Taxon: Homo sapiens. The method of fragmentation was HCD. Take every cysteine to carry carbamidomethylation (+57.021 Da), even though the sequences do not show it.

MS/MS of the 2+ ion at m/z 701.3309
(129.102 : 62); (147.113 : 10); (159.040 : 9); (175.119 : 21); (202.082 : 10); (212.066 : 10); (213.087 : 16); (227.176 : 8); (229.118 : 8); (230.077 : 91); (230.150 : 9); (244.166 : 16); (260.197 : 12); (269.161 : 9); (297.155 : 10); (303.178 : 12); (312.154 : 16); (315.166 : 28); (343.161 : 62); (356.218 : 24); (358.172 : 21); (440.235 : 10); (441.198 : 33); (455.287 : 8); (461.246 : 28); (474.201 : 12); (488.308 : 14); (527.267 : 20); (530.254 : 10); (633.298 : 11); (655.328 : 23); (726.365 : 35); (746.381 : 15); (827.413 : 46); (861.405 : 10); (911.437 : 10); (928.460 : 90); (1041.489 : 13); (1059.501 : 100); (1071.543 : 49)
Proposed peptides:
  (+43.01)-DAIMTTAQSHQR 99%
Precursor error: +0.4 ppm
Share of listed intensity explained: 61%
Backbone bonds with an ion: 11 of 11
Protein: ATP-dependent 6-phosphofructokinase, platelet type (PFKP, Q01813)
Order not fixed by the main ion series: none
Interpreted peaks: 175.119 y1, 303.178 y2, 440.235 y3, 527.267 y4, 655.328 y5, 726.365 y6, 827.413 y7, 928.460 y8, 1059.501 y9, 530.254 y9^2, 159.040 b1, 230.077 b2, 343.161 b3, 474.201 b4, 911.437 y8-NH3, 1041.489 y9-H2O, 212.066 b2-H2O, 202.082 a2, 315.166 a3